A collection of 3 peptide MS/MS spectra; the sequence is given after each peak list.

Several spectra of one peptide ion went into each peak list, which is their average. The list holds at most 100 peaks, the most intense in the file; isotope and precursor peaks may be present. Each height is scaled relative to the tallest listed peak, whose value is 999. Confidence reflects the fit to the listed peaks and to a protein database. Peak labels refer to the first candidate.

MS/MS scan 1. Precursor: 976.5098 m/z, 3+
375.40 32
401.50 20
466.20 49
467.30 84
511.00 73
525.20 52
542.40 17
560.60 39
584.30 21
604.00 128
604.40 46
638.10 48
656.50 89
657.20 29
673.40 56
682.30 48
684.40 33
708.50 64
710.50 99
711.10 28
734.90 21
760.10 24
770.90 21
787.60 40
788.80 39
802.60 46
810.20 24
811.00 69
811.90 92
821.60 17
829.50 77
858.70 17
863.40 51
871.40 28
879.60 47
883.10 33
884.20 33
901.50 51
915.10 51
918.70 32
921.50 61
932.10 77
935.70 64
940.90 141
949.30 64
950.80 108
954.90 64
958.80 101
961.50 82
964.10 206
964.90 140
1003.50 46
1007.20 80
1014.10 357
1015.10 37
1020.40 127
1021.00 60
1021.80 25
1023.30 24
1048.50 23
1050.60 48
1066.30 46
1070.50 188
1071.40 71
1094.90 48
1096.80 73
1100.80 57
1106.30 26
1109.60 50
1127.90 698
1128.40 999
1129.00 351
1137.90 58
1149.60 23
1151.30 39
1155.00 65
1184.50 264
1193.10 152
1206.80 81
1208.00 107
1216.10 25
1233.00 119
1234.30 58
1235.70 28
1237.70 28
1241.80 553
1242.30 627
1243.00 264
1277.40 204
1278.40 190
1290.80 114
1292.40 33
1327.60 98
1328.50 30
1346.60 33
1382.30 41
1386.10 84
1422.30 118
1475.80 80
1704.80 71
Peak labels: y20^2 1128.40, y22^2 1241.80, y18^2 1014.10, y21^2 1184.50, y23^2 1277.40, y19^2 1070.50, y17^2 940.90, y11^2 604.00, y9 or a10 1020.40, y22-H2O^2 or y22-NH3^2 1233.00, y6 710.50, y24^2 1327.60, b15^2 811.90, y4-NH3 467.30, y11 1206.80, b7 673.40, b9 901.50, b21^2 1109.60, y16^2 883.10, b10 1048.50, y10 1149.60
Leading candidate: ASDTANLDIFDAFQLVGEPNVILSHIK
Confidence: 0.99
Not ruled out: nothing close
Modified residues: none
Elemental formula: C132H207N33O42
Monoisotopic mass: 2926.5076 Da
Matched intensity: 38%
Taxon: Schizosaccharomyces pombe

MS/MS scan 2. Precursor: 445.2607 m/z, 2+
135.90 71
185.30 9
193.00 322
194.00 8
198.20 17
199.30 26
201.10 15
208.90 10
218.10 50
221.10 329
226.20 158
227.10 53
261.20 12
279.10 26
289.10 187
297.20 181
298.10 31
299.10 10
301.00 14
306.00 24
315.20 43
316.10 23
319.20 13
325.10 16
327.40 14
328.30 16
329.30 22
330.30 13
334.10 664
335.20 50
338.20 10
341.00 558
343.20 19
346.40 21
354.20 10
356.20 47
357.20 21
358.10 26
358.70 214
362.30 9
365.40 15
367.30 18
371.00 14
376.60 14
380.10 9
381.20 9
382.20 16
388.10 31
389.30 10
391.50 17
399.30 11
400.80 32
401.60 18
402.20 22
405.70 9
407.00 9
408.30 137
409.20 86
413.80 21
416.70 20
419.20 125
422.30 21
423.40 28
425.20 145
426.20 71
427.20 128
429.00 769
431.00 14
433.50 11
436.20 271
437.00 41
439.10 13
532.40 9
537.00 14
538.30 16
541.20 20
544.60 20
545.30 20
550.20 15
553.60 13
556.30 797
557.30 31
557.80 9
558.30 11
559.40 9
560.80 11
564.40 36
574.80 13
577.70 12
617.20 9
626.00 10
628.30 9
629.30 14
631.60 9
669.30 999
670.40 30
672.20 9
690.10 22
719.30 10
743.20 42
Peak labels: y6 669.30, y5 556.30, b3 334.10, b2 221.10, a2 193.00, prec-H2O^2 436.20, y4-H2O 425.20, a4 419.20, y2 218.10, y5+i 557.30, y6+i 670.40
Leading candidate: GYLIPQAK
Confidence: 0.98
Not ruled out: nothing close
Modified residues: none
Elemental formula: C42H68N10O11
Monoisotopic mass: 888.5069 Da
Matched intensity: 49%
Taxon: Schizosaccharomyces pombe

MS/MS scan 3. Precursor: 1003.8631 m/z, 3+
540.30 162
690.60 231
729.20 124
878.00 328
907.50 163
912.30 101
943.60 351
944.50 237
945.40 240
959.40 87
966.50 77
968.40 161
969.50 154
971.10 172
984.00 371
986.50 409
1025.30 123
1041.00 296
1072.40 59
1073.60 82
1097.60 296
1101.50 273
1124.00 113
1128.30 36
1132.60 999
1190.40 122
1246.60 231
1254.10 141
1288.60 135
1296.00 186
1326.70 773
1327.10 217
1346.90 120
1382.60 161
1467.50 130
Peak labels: y20^2 1132.60, y17^2 984.00, y8 943.60, y15^2 878.00, y18^2 1041.00, y19^2 1097.60, y8+i 944.50, y12^2 690.60, y22^2 1246.60, y24^2 1382.60, b23^2 1254.10, b7-NH3 729.20, b20-H2O^2 1073.60, y9 1072.40
Leading candidate: GTSLC(cam)NIAILVIDIM(ox)HGLEPQTIESIR
Confidence: 0.90
Not ruled out: nothing close
Modified residues: carbamidomethylation on C5 and oxidation on M15
Elemental formula: C130H221N35O42S2
Monoisotopic mass: 3008.5675 Da
Matched intensity: 50%
Taxon: Schizosaccharomyces pombe

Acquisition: The sample analysed here came from Schizosaccharomyces pombe. Fragmentation was carried out by CID. Low-resolution MS/MS; allow 0.5 m/z on fragment masses.